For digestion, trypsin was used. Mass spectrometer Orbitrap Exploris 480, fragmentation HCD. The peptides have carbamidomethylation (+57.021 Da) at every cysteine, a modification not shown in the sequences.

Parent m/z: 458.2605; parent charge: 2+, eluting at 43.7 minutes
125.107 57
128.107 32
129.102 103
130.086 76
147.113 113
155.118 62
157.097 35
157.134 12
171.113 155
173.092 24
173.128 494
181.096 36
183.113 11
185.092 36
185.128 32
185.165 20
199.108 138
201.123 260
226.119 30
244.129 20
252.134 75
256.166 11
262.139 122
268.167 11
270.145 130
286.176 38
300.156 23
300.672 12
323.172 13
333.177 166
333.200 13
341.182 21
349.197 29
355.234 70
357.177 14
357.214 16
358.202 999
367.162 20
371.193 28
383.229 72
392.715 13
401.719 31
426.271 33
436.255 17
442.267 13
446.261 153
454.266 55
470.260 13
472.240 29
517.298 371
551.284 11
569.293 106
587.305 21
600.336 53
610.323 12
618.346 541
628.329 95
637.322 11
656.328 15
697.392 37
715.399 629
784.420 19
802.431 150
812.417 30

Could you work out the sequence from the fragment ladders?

Precursor (2+) at m/z 458.2605: neutral mass 914.506 Da.

y ions in order from the C-terminus, measured from water plus a proton (19.018):
y1 147.113: +128.095 = K
y2 262.139: +115.026 = D
y3 333.177: +71.038 = A
y4 446.261: +113.084 = L/I
y5 517.298: +71.037 = A
y6 618.346: +101.048 = T
y7 715.399: +97.053 = P
y8 802.431: +87.032 = S
What remains between the final y ion and the whole peptide (MH+)? 113.08 = L/I

Reading the b ions from the N-terminus, with a proton (1.007) as the start:
b2 201.123: +200.116 = possibly L/I + S, or T + V (order not shown)
b? 470.260: +269.137 = a gap (residues unknown)

The matching sequence is LSPTALADK, which has a calculated mass of 914.507 Da. Note that the steps do not separate L from I.

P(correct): 99%
Ion assignments:
  129.102 y1-H2O+
  130.086 y1-NH3+
  147.113 y1+
  157.097 internal SP-CO
  157.134 internal AL-CO
  171.113 internal PT-CO
  173.092 internal TA
  173.128 a2+
  181.096 internal PT-H2O
  183.113 b2-H2O+
  185.092 internal SP
  185.128 internal AL
  199.108 internal PT
  201.123 b2+
  244.129 y2-H2O+
  252.134 internal PTA-H2O
  256.166 internal ALA
  262.139 y2+
  268.167 internal TAL-H2O
  270.145 internal PTA
  286.176 internal TAL
  300.156 internal LAD
  300.672 y6-H2O++
  333.177 y3+
  349.197 y7-H2O++
  357.177 internal SPTA
  357.214 internal TALA
  358.202 y7++
  371.193 internal ALAD
  383.229 internal PTAL
  392.715 y8-H2O++
  401.719 y8++
  442.267 a5+
  446.261 y4+
  454.266 internal PTALA
  470.260 b5+
  517.298 y5+
  569.293 internal PTALAD
  600.336 y6-H2O+
  618.346 y6+
  697.392 y7-H2O+
  715.399 y7+
  784.420 y8-H2O+
  802.431 y8+